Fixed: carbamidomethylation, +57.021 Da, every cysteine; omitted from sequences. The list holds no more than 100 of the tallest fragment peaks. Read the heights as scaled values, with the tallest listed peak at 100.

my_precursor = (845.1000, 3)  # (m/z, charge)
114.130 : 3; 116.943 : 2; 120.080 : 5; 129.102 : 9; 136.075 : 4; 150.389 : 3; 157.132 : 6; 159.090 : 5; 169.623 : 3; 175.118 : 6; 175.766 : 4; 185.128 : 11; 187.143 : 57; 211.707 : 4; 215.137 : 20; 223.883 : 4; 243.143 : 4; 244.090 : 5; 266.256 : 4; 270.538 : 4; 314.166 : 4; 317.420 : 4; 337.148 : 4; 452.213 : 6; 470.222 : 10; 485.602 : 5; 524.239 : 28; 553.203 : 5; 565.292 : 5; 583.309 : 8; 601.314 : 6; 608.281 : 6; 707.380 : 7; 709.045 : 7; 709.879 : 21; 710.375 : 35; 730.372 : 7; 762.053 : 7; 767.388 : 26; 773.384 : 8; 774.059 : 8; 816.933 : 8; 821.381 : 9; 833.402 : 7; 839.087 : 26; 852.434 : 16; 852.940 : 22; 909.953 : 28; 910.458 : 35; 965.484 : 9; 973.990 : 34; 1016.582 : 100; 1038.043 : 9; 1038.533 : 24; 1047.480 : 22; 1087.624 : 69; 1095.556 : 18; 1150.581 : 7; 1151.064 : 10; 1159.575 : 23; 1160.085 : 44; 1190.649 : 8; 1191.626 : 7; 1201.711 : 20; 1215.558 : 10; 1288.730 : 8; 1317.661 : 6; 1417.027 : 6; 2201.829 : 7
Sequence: TIENKQDAVDYLTWTFLYRR picked at isotope +1 (0.85); or something unlisted (0.15)
Modifications: none; Molecular formula: C116H174N30O34; Theoretical neutral mass: 2531.2809 Da; Matched intensity: 48%; Neutral mass: 2532.278 Da (M+1 peak); Order not fixed by the main ion series: T1-I2, Y11-R19
Annotated peaks: 187.143 a2, 1160.085 y18++ isotope, 910.458 y14++ isotope, 710.375 y10++ isotope, 973.990 y15++, 909.953 y14++, 767.388 y11++, 839.087 precursor-NH3+++, 1159.575 y18++, 852.940 y13++ isotope, 709.879 y10++, 215.137 b2, 852.434 y13++, 1151.064 y18-NH3++, 965.484 y15-NH3++, 1038.043 y16++, 773.384 y18+++, 816.933 y12++, 730.372 y17+++, 1150.581 y18-H2O++, 175.118 y1, 159.090 imm W, 120.080 imm F, 136.075 imm Y

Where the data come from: The sample analysed here came from Homo sapiens. Proteolysis: trypsin. Fragmentation: HCD.